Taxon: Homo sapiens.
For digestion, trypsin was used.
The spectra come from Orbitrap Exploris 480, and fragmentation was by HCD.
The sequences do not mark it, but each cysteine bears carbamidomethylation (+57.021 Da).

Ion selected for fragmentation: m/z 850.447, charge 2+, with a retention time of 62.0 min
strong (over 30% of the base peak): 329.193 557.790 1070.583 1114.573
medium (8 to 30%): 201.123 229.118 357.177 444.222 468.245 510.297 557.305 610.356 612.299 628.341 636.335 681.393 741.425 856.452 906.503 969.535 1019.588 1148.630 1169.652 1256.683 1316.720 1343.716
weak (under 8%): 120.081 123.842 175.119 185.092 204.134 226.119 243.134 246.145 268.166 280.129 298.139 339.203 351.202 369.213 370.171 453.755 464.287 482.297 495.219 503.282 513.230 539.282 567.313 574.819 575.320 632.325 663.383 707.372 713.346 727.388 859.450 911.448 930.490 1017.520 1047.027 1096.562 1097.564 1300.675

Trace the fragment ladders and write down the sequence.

The neutral mass is 1698.879 Da for the 2+ precursor at m/z 850.447.

Series: y; read from: C-terminus; start: water plus a proton (19.018):
y1 175.119: +156.101 = R
y3 329.193: +154.074 = a gap, perhaps G + P
y4 444.222: +115.029 = D
y5 557.305: +113.083 = L/I
y6 628.341: +71.036 = A
y7 741.425: +113.084 = L/I
y8 856.452: +115.027 = D
y9 969.535: +113.083 = L/I
y10 1070.583: +101.048 = T
y11 1169.652: +99.069 = V
y13 1343.716: +174.064 = possibly S + S
Remaining mass between the last y ion and MH+: 356.17 = a gap (residues unknown)

b series, read from the N-terminus, starting from a proton (1.007):
b2 229.118: +228.111 = a gap, perhaps D + L/I, or E + V, or M + P
b3 357.177: +128.059 = Q
b ion 1256.683: +899.506 = a gap (residues unknown)

From these steps alone: <228.111>Q<174.064>VTLDLALD<154.074>R. L is written for L/I.

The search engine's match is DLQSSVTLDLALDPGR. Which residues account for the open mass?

DL accounts for the 228.111 gap (calc. 228.111).
SS accounts for the 174.064 gap (calc. 174.064).
PG accounts for the 154.074 gap (calc. 154.074).
Peptide mass: 1698.879 Da (calculated).

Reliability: firm, 99%
Fragment annotation:
175.119: y1
201.123: a2
229.118: b2
329.193: y3
357.177: b3
444.222: y4
513.230: b5-H2O
557.305: y5
612.299: b6-H2O
628.341: y6
713.346: b7-H2O
727.388: y14-H2O++
741.425: y7
856.452: y8
969.535: y9
1070.583: y10
1169.652: y11
1256.683: b12
1343.716: y13